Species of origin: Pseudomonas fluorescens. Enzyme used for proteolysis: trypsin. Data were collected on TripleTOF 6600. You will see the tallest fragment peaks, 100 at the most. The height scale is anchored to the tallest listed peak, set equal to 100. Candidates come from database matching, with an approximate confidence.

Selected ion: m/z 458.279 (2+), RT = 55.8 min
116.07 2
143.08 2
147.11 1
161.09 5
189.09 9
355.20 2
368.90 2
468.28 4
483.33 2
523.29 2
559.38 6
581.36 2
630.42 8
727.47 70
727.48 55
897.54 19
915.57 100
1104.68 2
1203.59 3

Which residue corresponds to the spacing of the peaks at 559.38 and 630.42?
Taking the difference yields 71.04, in agreement with alanine (A), residue mass 71.04.

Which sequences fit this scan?
STPASVLLK 99%

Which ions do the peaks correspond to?
147.11 [y1] | 559.38 [y5] | 630.42 [y6] | 727.47 [y7] | 189.09 [b2] | 161.09 [a2] | 355.20 [internal-PASV] | 468.28 [internal-PASVL]

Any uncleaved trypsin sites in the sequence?
No.

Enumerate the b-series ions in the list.
b2.